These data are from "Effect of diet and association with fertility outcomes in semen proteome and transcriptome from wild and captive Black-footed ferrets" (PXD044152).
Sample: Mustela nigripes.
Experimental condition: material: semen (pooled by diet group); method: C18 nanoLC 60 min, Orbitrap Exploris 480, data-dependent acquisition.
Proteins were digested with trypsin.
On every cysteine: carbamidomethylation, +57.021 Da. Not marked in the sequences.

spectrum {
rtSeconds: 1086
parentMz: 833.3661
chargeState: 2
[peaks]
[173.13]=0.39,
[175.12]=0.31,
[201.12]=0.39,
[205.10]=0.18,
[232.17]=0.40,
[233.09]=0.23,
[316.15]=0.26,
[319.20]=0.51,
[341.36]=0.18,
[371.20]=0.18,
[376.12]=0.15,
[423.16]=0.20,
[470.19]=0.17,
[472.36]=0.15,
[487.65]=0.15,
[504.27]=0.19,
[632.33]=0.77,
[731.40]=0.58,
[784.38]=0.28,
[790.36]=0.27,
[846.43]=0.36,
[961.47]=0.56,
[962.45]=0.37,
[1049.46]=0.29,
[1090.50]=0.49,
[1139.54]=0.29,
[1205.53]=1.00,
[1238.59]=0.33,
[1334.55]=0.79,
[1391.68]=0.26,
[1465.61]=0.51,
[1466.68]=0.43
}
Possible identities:
- VTMEDEDDVGATVER	0.99
Elemental formula: C66H108N18O30S | Monoisotopic mass: 1664.7199 Da | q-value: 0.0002 | Precursor neutral mass: 1664.718 Da | Stretches of unproven order: V1-T2, G10-A11, T12-E14
Peaks accounted for: y11 1205.53, y12 1334.55, y6 632.33, y7 731.40, y9 961.47, y13 1465.61, y10 1090.50, a2 173.13, b2 201.12, y8 846.43, y1 175.12, TM internal 233.09, y4 504.27, TM-CO internal 205.10